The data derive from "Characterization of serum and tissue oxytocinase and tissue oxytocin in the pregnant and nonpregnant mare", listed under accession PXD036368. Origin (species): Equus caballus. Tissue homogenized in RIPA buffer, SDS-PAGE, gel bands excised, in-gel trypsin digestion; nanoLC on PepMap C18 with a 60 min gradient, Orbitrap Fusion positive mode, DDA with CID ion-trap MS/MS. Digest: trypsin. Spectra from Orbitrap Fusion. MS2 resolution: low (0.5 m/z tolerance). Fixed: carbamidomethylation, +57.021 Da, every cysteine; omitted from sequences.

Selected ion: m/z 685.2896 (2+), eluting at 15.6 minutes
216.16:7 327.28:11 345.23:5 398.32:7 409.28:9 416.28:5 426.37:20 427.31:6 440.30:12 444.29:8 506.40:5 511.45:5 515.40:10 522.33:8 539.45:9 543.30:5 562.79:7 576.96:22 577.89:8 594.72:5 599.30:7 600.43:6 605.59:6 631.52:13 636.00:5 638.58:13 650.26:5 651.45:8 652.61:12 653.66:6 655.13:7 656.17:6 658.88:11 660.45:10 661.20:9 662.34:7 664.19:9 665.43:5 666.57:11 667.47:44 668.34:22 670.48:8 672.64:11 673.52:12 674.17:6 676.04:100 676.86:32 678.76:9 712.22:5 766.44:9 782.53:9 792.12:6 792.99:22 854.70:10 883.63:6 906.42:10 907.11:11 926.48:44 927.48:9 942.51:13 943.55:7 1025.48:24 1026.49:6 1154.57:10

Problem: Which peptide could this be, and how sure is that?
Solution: NTEVCDELM(ox)SR [99%]

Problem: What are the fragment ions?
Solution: b2 (216.16), b3-H2O (327.28), b3 (345.23), y3 (409.28), a4 (416.28), b4-H2O (426.37), b4 (444.29), y4 (522.33), y5 (651.45), precursor-H2O^2 (676.04), y6 (766.44), y7 (926.48), y7 M+1 (927.48), y8 (1025.48), y8 M+1 (1026.49), y9 (1154.57)

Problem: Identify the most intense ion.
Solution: m/z 676.04 is identified as precursor-H2O^2, representing the whole peptide after loss of water.

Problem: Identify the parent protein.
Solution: 5-aminolevulinate synthase, non-specific, mitochondrial (ALAS1, F7C6J5), residues 560 to 570.